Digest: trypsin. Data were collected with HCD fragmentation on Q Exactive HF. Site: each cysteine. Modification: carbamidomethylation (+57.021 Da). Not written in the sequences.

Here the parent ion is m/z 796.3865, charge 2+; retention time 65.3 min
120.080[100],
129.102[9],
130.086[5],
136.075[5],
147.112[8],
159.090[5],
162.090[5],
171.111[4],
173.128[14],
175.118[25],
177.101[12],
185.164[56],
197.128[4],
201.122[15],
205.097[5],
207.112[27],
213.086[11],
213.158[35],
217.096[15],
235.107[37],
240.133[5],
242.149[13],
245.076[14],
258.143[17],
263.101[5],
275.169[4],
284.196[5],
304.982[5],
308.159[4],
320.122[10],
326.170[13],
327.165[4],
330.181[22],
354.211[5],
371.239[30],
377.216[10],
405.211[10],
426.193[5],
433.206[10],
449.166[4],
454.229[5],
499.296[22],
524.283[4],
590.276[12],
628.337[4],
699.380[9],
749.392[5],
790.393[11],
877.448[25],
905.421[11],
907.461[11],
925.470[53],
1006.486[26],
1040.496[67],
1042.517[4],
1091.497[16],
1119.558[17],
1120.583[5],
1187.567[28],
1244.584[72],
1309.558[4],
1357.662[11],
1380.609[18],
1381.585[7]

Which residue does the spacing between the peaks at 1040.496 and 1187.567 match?
Subtraction gives 147.071, which matches the residue mass of phenylalanine (F) (147.068).

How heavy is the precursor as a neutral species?
Applying (m/z − 1.00728) × 2 yields 1590.758 Da.

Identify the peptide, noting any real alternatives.
FSLGFDEPAEQPVR
Confidence: 99%

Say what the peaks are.
120.080 -> immonium F, 1244.584 -> y11+, 1040.496 -> y9+, 925.470 -> y8+, 235.107 -> b2+, 371.239 -> y3+, 1187.567 -> y10+, 207.112 -> a2+, 175.118 -> y1+, 499.296 -> y4+, 330.181 -> b3-H2O+, 258.143 -> int SLG, 201.122 -> int SL, 217.096 -> b2-H2O+, 173.128 -> int SL-CO, 245.076 -> int DE, 177.101 -> int GF-CO, 1357.662 -> y12+, 907.461 -> y8-H2O+, 405.211 -> b4+, 377.216 -> a4+, 320.122 -> int GFD, 433.206 -> int LGFD, 699.380 -> y6+, 454.229 -> y8-H2O++, 205.097 -> int GF, 354.211 -> y3-NH3+, 263.101 -> int FD, 240.133 -> int SLG-H2O, 426.193 -> int PAEQ, 628.337 -> y5+, 171.111 -> int LG, 449.166 -> int GFDE, 197.128 -> int PV

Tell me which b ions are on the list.
b2 and b4.

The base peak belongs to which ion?
The identity of the m/z 120.080 peak is immonium F: the immonium ion of phenylalanine.

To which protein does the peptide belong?
Jupiter microtubule associated homolog 1 (Jpt1, P97825), residues 30 to 43.

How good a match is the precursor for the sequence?
Calculated m/z: 796.3912; error: -5.9 ppm.